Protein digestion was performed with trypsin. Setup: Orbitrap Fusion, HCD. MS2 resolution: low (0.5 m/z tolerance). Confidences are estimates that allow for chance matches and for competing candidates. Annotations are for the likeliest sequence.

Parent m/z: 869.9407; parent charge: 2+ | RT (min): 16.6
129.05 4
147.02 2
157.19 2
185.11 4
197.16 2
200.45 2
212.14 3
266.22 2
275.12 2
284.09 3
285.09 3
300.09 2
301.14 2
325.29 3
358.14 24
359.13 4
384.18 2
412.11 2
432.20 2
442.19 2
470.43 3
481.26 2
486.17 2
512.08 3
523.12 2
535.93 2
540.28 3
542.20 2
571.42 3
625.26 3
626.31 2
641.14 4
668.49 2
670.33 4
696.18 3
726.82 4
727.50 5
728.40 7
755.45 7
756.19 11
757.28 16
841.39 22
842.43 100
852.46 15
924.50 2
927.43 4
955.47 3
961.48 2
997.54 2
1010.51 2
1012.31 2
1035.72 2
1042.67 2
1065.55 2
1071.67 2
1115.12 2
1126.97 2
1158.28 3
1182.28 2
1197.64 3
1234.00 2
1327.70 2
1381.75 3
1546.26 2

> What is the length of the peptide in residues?
It contains 19 residues.

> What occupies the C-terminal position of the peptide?
Lysine [K].

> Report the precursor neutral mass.
Applying (m/z − 1.00728) × 2 yields 1737.867 Da.

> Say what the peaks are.
147.02 y1 +K | 358.14 y4 +PGG | 670.33 y8 | 727.50 y9 +G | 927.43 y11 +LS | 1327.70 y15 | 728.40 y16++ +Q | 185.11 b2 +SP | 284.09 b3 +V | 412.11 b4 +Q | 540.28 b5 +Q | 1381.75 b15 | 129.05 y1-H2O | 442.19 y5-NH3 | 266.22 b3-H2O | 523.12 b5-NH3 | 157.19 a2 | 359.13 y4 isotope

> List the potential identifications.
  SPVQQSNALSGGPGTPGGK | almost certain